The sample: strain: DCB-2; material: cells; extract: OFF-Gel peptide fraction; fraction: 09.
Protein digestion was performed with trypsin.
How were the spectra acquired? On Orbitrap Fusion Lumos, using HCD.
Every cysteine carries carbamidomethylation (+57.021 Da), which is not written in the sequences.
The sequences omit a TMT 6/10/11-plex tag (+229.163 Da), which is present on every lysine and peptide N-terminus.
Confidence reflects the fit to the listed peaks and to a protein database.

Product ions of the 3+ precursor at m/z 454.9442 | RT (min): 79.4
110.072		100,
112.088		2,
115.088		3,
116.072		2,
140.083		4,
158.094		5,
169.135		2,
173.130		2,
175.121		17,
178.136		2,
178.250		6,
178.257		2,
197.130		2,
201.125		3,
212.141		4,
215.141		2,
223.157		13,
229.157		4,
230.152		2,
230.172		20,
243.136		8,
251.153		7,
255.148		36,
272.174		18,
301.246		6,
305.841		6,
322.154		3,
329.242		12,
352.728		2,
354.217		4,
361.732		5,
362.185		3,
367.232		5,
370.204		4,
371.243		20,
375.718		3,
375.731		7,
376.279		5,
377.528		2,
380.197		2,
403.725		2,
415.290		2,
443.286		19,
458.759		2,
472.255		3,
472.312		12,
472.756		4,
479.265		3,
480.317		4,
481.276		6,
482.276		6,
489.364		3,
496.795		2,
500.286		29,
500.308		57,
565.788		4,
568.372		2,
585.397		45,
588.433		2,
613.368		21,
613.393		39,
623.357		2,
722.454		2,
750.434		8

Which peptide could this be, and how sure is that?
VNGLHIEVPR
How sure: 99%

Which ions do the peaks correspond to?
Imm-H: 110.072
Imm-R-NH3: 112.088
y1-NH3: 158.094
int. VP-CO: 169.135
y1: 175.121
int. VP: 197.130
int. IE-CO: 215.141
int. LH-CO: 223.157
intact tag: 230.172
int. IE: 243.136
int. LH: 251.153
y2-NH3: 255.148
y2: 272.174
a1: 301.246
b1: 329.242
y3-NH3: 354.217
int. HIE-H2O: 362.185
y3: 371.243
y6++: 375.718
b5++: 375.731
int. HIE: 380.197
a2: 415.290
b2: 443.286
a3: 472.312
int. HIEV: 479.265
y4-H2O: 482.276
b7++: 496.795
y4: 500.286
b3: 500.308
a4: 585.397
y5: 613.368
b4: 613.393
y6: 750.434

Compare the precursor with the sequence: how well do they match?
The deviation from the calculated m/z of 454.9400 is +9.2 ppm.

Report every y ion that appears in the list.
y1, y2, y3, y4, y5 and y6.

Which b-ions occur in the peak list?
b1, b2, b3, b4, b5 and b7.

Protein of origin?
Aminotransferase class IV (Dhaf_4442, B8FVP5), residues 21 to 30.